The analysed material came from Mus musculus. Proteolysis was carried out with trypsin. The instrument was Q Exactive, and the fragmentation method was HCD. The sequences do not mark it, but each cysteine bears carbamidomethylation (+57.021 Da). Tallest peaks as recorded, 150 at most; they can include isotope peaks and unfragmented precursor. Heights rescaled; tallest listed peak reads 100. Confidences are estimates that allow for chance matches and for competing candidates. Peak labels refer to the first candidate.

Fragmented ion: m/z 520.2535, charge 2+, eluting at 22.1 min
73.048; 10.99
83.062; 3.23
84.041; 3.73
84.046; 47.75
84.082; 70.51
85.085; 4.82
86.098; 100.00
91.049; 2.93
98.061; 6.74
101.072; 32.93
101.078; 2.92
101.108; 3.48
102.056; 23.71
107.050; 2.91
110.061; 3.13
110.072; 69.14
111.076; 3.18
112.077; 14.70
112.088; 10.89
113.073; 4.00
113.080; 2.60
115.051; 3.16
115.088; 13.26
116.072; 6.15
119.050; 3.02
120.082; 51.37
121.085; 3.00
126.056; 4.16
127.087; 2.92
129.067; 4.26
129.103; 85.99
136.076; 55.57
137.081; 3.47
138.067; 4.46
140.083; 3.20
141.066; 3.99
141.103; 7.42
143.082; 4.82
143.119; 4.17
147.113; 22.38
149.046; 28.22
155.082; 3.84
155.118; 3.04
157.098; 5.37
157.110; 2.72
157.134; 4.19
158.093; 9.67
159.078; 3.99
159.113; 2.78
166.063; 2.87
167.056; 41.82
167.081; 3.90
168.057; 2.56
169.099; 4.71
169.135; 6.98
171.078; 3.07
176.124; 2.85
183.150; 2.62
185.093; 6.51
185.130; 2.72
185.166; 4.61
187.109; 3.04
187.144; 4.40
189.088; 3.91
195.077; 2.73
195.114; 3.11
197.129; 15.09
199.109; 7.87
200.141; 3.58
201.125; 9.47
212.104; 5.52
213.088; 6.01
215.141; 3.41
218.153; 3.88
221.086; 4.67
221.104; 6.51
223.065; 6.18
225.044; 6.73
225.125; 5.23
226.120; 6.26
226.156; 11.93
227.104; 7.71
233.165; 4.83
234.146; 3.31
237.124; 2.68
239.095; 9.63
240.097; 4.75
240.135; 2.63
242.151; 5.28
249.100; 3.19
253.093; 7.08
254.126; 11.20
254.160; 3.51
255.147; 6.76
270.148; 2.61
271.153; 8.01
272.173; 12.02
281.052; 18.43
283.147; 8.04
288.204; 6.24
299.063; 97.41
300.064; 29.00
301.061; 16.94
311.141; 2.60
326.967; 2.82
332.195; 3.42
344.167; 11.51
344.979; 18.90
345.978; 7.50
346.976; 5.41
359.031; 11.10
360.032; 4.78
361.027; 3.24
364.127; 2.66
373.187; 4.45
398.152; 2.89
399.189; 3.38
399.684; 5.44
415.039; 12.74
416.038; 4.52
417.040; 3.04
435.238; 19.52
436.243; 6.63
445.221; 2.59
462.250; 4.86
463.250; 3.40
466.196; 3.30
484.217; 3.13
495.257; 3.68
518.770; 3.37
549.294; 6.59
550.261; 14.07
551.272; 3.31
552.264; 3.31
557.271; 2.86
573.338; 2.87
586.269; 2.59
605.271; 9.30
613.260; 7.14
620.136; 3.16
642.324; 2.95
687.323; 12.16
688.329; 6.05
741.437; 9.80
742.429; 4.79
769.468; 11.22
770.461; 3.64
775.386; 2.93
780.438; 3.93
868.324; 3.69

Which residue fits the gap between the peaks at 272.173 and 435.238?
The gap equals 163.065 and corresponds to tyrosine (Y), which has a residue mass of 163.063.

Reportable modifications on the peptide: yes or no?
Yes. To be listed: cyclisation to pyroglutamate on the N-terminus.

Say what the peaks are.
86.098 is imm. L/I, 110.072 is imm. H, 136.076 is imm. Y, 84.046 is a1, 101.072 is imm. Q, 435.238 is y3, 197.129 is a2, 550.261 is y4, 687.323 is y5, 272.173 is y2, 344.167 is y5(2+), 112.088 is imm. R-NH3, 158.093 is y1-NH3, 605.271 is b5, 255.147 is y2-NH3, 436.243 is y3 isotope, 688.329 is y5 isotope, 399.684 is y6-NH3(2+), 225.125 is b2, 137.081 is imm. Y isotope, 399.189 is y6-H2O(2+), 111.076 is imm. H isotope, 157.110 is y1-H2O

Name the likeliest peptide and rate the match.
[Gln->pyro-Glu]-QLQHDYPR (98%)

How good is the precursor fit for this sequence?
The m/z should be 520.2514 in theory, so the error is +4.0 ppm.

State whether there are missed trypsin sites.
None present.